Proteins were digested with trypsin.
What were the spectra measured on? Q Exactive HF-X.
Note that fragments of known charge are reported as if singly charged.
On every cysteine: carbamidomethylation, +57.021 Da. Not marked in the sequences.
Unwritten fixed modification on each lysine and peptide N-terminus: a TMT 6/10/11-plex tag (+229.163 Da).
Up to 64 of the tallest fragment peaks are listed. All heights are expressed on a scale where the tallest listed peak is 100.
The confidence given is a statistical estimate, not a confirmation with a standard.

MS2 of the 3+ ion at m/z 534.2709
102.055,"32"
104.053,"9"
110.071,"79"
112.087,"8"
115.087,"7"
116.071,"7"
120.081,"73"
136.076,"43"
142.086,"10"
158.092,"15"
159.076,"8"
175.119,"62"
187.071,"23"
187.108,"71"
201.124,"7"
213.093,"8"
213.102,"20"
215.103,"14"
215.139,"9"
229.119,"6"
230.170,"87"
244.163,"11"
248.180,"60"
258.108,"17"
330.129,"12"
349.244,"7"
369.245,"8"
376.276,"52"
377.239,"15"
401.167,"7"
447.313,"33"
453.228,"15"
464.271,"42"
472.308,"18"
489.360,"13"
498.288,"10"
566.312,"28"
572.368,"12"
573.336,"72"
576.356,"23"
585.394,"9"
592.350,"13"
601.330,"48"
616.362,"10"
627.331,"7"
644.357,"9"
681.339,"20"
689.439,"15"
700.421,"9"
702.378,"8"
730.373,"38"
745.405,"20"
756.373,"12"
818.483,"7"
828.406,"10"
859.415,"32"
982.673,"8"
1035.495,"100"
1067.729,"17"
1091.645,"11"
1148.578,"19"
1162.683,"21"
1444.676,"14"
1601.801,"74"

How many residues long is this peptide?
It contains 10 residues.

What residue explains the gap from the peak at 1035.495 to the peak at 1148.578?
The gap is 113.083, which matches leucine or isoleucine (L/I), residue mass 113.084.

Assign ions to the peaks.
{"102.055": "immonium E", "104.053": "immonium M", "112.087": "immonium R-NH3", "120.081": "immonium F", "158.092": "y1-NH3", "175.119": "y1", "230.170": "tag ion", "453.228": "y3", "498.288": "b2-NH3", "566.312": "y4", "616.362": "a3", "627.331": "b3-NH3", "644.357": "b3", "681.339": "y5", "756.373": "b4-NH3", "828.406": "y6", "1035.495": "b6", "1148.578": "b7"}

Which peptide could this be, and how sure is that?
REEEFDLFMR
ID confidence: 99%